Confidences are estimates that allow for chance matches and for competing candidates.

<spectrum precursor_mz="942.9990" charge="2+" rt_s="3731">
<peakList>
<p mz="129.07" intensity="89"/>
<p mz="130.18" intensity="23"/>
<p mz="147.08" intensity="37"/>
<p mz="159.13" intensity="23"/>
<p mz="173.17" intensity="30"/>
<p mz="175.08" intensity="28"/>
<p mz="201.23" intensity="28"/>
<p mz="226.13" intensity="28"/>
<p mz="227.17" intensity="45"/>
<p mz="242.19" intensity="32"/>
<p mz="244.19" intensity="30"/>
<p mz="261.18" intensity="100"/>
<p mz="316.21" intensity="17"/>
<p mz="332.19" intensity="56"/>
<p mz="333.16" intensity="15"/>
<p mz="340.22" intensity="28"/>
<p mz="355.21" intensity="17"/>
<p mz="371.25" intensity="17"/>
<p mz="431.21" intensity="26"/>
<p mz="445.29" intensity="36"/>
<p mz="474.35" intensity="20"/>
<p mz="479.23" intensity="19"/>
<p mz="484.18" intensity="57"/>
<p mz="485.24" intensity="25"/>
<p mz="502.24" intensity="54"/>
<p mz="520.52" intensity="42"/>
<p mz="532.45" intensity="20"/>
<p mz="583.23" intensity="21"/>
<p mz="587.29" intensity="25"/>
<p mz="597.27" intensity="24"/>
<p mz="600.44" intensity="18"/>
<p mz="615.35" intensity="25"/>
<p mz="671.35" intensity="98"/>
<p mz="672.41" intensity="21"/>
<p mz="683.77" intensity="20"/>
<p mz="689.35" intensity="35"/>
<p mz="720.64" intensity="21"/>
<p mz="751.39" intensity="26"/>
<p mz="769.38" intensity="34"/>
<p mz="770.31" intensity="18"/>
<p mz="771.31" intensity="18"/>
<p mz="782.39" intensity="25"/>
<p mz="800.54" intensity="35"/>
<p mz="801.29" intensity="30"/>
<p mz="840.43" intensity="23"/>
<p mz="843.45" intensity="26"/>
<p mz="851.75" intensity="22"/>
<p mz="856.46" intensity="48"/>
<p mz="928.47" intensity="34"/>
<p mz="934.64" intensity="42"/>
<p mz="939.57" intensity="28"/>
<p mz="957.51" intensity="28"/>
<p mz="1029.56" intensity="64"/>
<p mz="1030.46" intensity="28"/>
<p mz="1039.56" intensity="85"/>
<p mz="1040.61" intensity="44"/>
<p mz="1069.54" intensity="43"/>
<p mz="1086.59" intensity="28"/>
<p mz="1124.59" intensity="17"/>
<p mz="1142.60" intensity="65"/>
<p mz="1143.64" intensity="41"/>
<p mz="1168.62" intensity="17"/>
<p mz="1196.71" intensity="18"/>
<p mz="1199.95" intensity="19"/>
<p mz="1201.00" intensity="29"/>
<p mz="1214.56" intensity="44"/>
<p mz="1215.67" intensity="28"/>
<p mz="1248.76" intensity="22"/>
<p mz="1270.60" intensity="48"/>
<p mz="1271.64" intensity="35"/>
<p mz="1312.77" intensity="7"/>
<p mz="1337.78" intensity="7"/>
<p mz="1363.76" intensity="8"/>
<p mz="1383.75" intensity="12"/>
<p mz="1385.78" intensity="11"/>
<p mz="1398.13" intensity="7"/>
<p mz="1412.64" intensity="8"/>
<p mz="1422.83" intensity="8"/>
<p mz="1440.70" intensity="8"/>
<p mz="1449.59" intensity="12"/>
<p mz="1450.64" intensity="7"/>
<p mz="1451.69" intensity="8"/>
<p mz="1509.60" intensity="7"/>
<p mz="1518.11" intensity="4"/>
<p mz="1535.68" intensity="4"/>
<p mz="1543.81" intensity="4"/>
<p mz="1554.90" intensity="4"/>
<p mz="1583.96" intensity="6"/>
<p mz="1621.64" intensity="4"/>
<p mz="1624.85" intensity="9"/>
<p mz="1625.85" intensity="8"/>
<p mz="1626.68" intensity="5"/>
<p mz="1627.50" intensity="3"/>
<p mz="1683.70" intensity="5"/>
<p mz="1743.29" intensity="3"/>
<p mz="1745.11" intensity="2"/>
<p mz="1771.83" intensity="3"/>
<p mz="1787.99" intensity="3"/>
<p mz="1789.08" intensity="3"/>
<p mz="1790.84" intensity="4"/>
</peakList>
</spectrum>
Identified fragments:
- y1-H2O, 129.07
- y1, 147.08
- a2, 173.17
- b2, 201.23
- y2, 261.18
- b3, 316.21
- y3, 332.19
- b4, 431.21
- y4, 445.29
- b9^2, 479.23
- b5-H2O, 484.18
- b5-H2O M+1, 485.24
- b5, 502.24
- a6, 587.29
- b6-H2O, 597.27
- b6, 615.35
- y6, 671.35
- y6 M+1, 672.41
- y7-NH3, 782.39
- b8, 856.46
- y8, 928.47
- b9-H2O, 939.57
- b9, 957.51
- y9, 1029.56
- y9 M+1, 1030.46
- b10-NH3, 1069.54
- b10, 1086.59
- y10-H2O, 1124.59
- y10, 1142.60
- y10 M+1, 1143.64
- b11-H2O, 1196.71
- b11, 1214.56
- b11 M+1, 1215.67
- y11, 1270.60
- y11 M+1, 1271.64
- y12, 1383.75
- b13, 1440.70
- b14-H2O, 1535.68
- b15, 1624.85
- b15 M+1, 1625.85
Rank 1: SLDDALKLTEQPELANK
Reliability: 99%
Lower-ranked matches: none found
PTMs: none
Calculated monoisotopic mass: 1883.9840 Da
Mass error: -0.3 ppm
Bond coverage: 14 of 16
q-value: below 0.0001
Stretches of unproven order: S1-L2, P12-E13

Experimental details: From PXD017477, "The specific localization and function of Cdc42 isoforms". Source organism: Homo sapiens. Experimental condition: strain: HEK; material: cell lysate; extract: GFP-Trap immunoprecipitation, on-bead trypsin/LysC digest; time: 2 days after transfection. The digestion used trypsin. Data were collected with HCD fragmentation on Orbitrap Fusion. The fragment scans are low resolution (about ±0.5 m/z).